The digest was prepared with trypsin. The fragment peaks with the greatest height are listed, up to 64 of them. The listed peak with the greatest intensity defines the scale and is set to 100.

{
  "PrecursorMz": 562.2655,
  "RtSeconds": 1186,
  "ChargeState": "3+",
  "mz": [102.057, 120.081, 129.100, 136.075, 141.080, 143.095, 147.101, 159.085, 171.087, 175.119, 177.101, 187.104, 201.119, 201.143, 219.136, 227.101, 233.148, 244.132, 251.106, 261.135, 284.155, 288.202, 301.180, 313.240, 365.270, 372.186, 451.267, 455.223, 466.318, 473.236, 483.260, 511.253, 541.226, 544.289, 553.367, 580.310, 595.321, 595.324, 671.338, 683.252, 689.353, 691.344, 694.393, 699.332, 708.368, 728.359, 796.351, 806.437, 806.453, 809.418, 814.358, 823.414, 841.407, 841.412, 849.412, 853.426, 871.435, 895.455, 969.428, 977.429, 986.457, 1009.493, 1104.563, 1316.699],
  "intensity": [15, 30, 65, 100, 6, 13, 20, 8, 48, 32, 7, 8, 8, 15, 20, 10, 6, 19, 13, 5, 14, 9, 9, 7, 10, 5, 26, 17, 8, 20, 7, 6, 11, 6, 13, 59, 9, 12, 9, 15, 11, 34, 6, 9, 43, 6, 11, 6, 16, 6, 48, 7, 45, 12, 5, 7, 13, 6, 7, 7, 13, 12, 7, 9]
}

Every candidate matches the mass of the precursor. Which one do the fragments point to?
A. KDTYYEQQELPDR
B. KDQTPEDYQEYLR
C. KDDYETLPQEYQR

The answer is B, KDQTPEDYQEYLR.

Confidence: very strong
Peak assignments: 102.057 imm E | 136.075 imm Y | 175.119 y1 | 227.101 b2-NH3 | 244.132 b2 | 288.202 y2 | 372.186 b3 | 451.267 y3 | 455.223 b4-H2O | 473.236 b4 | 580.310 y4 | 671.338 a6 | 691.344 y5-NH3 | 699.332 b6 | 708.368 y5 | 796.351 b7-H2O | 814.358 b7 | 853.426 y6-H2O | 871.435 y6 | 969.428 y7-NH3 | 977.429 b8 | 986.457 y7